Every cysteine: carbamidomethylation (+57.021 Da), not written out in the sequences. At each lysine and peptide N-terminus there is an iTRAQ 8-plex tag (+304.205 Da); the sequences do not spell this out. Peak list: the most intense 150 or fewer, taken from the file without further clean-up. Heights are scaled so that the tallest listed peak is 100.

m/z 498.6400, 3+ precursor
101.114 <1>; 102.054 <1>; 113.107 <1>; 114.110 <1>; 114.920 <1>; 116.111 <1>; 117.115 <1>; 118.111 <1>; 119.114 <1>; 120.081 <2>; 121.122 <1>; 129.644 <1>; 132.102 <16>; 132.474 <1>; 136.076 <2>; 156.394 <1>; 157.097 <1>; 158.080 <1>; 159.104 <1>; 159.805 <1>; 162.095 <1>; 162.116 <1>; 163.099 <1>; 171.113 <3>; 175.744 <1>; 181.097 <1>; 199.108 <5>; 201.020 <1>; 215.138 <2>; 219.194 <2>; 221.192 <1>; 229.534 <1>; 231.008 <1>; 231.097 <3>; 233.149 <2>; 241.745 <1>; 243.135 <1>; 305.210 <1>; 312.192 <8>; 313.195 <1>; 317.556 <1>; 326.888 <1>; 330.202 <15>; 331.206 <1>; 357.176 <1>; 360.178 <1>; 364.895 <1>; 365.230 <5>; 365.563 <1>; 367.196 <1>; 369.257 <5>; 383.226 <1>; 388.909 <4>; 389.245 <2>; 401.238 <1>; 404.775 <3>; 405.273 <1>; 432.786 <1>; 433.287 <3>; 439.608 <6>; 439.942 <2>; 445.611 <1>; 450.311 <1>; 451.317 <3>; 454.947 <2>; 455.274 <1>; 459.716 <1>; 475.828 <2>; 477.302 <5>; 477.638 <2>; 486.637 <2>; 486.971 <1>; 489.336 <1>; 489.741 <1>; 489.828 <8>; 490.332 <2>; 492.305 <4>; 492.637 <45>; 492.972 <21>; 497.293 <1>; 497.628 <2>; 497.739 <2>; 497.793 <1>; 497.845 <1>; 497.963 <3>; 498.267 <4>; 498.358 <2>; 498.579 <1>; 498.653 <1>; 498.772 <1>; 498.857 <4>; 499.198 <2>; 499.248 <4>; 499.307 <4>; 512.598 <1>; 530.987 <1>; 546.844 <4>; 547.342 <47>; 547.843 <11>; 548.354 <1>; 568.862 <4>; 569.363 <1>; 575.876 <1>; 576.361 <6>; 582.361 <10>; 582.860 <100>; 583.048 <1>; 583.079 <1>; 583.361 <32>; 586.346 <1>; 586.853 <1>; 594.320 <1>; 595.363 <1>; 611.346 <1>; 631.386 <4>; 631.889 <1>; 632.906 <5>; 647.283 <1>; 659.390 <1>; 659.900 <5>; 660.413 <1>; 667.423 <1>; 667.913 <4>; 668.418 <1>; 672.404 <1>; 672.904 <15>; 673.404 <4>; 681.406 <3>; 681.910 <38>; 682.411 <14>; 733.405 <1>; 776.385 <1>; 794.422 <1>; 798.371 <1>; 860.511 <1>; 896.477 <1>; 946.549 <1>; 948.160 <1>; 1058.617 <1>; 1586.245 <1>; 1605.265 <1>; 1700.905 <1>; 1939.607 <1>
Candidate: KAGIDAPTL (confidence 99%)
Modifications: only the fixed ones
Elemental formula: C53[13C]14H116N16[15N]2O19
Monoisotopic mass: 1492.9075 Da
Precursor mass error: -6.2 ppm
Intensity explained: 72%
Cleavages seen: 8 of 8
Protein's organism: Phaeodactylum tricornutum
Fragment ions: reporter = 113.11, reporter = 114.11, reporter = 116.11, reporter = 117.12, reporter = 118.11, reporter = 119.11, reporter = 121.12, y_1+ = 132.10, int. GI = 171.11, int. PT-H2O = 181.10, int. PT = 199.11, y_2-H2O+ = 215.14, y_2+ = 233.15, whole tag = 305.21, y_3-H2O+ = 312.19, y_3-H2O+ isotope = 313.20, y_3+ = 330.20, y_3+ isotope = 331.21, int. AGID = 357.18, b_1++ = 369.26, y_4-H2O+ = 383.23, y_4+ = 401.24, b_2++ = 404.78, b_2++ isotope = 405.27, b_3++ = 433.29, b_4++ = 489.83, b_4++ isotope = 490.33, precursor-H2O+++ = 492.64, precursor-H2O+++ isotope = 492.97, b_5++ = 547.34, b_5++ isotope = 547.84, b_6++ = 582.86, b_6++ isotope = 583.36, b_7++ = 631.39, b_7++ isotope = 631.89, b_8-H2O++ = 672.90, b_8-H2O++ isotope = 673.40, b_8++ = 681.91, b_8++ isotope = 682.41

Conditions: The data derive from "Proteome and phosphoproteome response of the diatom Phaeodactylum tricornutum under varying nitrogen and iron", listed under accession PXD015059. The sample was obtained from Phaeodactylum tricornutum. The sample: material: cells. Proteolytic enzyme: trypsin. The experiment used LTQ Orbitrap Velos as its mass spectrometer.